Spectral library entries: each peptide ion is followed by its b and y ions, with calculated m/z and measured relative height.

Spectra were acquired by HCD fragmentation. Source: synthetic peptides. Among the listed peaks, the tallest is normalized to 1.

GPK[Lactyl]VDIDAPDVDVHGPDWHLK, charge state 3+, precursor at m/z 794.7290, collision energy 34
147.113 (rel. 0.078) (y1+)
155.081 (rel. 0.089) (b2+)
260.197 (rel. 0.082) (y2+)
355.198 (rel. 1.000) (b3+)
397.256 (rel. 0.062) (y3+)
454.266 (rel. 0.095) (b4+)
495.251 (rel. 0.060) (y8++)
544.785 (rel. 0.033) (y9++)
569.293 (rel. 0.050) (b5+)
583.335 (rel. 0.115) (y4+)
651.833 (rel. 0.041) (y11++)
682.377 (rel. 0.018) (b6+)
757.873 (rel. 0.127) (y13++)
793.392 (rel. 0.094) (y14++)
794.386 (rel. 0.059) (b15++)
850.905 (rel. 0.057) (y15++)
852.436 (rel. 0.284) (y7+)
907.447 (rel. 0.030) (y16++)
964.961 (rel. 0.021) (y17++)
989.495 (rel. 0.171) (y8+)
1014.495 (rel. 0.033) (y18++)
1080.521 (rel. 0.019) (b10+)
1088.564 (rel. 0.081) (y9+)
1203.591 (rel. 0.116) (y10+)
1302.659 (rel. 0.028) (y11+)
1417.686 (rel. 0.049) (y12+)
1514.739 (rel. 0.163) (y13+)
1587.765 (rel. 0.023) (b15+)

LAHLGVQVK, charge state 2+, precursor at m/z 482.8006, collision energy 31
147.113 (rel. 0.238) (y1+)
185.128 (rel. 0.077) (b2+)
246.181 (rel. 0.138) (y2+)
246.650 (rel. 0.001) (b5++)
296.184 (rel. 0.004) (b6++)
322.187 (rel. 0.445) (b3+)
360.214 (rel. 0.039) (b7++)
374.240 (rel. 0.037) (y3+)
390.740 (rel. 1.000) (y7++)
409.748 (rel. 0.003) (b8++)
426.259 (rel. 0.292) (y8++)
435.271 (rel. 0.083) (b4+)
473.308 (rel. 0.035) (y4+)
492.293 (rel. 0.039) (b5+)
530.330 (rel. 0.498) (y5+)
591.361 (rel. 0.082) (b6+)
643.414 (rel. 0.406) (y6+)
719.420 (rel. 0.122) (b7+)
780.473 (rel. 0.124) (y7+)
818.488 (rel. 0.038) (b8+)
851.510 (rel. 0.044) (y8+)

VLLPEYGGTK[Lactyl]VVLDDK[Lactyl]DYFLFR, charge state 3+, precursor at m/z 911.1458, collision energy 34
175.119 (rel. 0.388) (y1+)
213.160 (rel. 1.000) (b2+)
322.187 (rel. 0.315) (y2+)
326.244 (rel. 0.134) (b3+)
435.271 (rel. 0.301) (y3+)
530.777 (rel. 0.017) (y7++)
552.339 (rel. 0.016) (b5+)
582.340 (rel. 0.337) (y4+)
715.403 (rel. 0.079) (b6+)
745.403 (rel. 0.665) (y5+)
772.424 (rel. 0.022) (b7+)
829.445 (rel. 0.026) (b8+)
860.430 (rel. 0.519) (y6+)
930.493 (rel. 0.066) (b9+)
1060.546 (rel. 0.419) (y7+)
1130.609 (rel. 0.122) (b10+)
1175.573 (rel. 0.466) (y8+)
1229.678 (rel. 0.118) (b11+)
1290.600 (rel. 0.943) (y9+)
1328.746 (rel. 0.027) (b12+)
1403.684 (rel. 0.771) (y10+)
1502.753 (rel. 0.436) (y11+)
1601.821 (rel. 0.143) (y12+)
1801.937 (rel. 0.034) (y13+)